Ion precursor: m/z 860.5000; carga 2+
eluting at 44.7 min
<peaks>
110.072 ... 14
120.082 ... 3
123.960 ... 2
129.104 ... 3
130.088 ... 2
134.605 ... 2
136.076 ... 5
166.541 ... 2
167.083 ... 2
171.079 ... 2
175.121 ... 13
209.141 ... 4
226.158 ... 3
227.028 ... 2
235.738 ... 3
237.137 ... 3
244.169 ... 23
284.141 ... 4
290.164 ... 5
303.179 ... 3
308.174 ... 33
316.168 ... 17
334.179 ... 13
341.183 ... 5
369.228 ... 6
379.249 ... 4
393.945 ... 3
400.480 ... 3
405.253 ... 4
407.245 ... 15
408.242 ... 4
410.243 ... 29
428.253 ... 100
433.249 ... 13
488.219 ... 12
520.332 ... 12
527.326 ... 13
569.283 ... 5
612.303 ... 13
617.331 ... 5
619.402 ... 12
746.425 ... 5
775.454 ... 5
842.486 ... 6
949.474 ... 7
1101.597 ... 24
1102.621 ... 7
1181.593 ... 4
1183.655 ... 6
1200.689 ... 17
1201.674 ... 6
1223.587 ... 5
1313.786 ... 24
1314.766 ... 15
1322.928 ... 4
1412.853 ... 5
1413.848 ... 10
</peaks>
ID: GLHVLVNQLSENLKR (confident)
Mods: none; Chemical formula: C75H130N24O22; Error: +3.7 ppm; Backbone bonds with an ion: 7 of 14; Order not shown by the fragments: G1-L2, N7-L9, S10-K14
Explained peaks:
  308.174 b3
  1313.786 y11
  1200.689 y10
  407.245 b4
  110.072 imm. H
  175.121 y1
  520.332 b5
  619.402 b6
  842.486 y7-NH3
  1183.655 y10-NH3
  290.164 b3-H2O
  775.454 y13++
  1412.853 y12
  746.425 y6
  379.249 a4

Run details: The material is from Homo sapiens. Precursor fragmentation: HCD.